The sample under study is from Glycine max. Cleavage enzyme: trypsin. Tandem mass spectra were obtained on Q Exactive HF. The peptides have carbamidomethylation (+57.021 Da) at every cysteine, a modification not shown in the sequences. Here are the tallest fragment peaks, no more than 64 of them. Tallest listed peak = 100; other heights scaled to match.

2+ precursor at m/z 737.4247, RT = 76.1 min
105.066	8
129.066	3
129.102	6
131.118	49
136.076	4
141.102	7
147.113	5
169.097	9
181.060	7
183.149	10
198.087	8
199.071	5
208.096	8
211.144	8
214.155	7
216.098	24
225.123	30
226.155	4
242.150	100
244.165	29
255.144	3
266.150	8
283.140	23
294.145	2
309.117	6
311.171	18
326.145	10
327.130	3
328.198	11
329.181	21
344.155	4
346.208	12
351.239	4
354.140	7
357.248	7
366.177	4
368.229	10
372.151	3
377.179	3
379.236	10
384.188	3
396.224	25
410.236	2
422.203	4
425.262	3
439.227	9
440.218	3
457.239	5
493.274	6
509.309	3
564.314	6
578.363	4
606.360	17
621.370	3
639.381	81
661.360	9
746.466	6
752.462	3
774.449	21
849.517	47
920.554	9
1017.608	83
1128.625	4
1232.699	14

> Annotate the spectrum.
y1 (147.11); y2 (244.17); y3 (357.25); y6 (639.38); y7 (752.46); y8 (849.52); y8++ (425.26); y9 (920.55); y10 (1017.61); y10++ (509.31); y12 (1232.70); b2 (242.15); b3 (329.18); b4 (457.24); y1-H2O (129.10); y2-H2O (226.16); b2-NH3 (225.12); b3-H2O (311.17); b4-H2O (439.23); a2 (214.16); internal PA-CO (141.10); internal PA (169.10); internal PL-CO (183.15); internal QS-H2O (198.09); internal PL (211.14); internal QS (216.10); internal PAP (266.15); internal PGQ (283.14); internal QSQ-H2O (326.15); internal QSQ (344.16); internal PAPL (379.24); internal SQPA (384.19); internal LPGQ (396.22); internal PLPGQ (493.27); internal PLPGQL (606.36)

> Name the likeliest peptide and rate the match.
LQSQPAPLPGQLPK
ID confidence: confident, 99%
Close rivals: -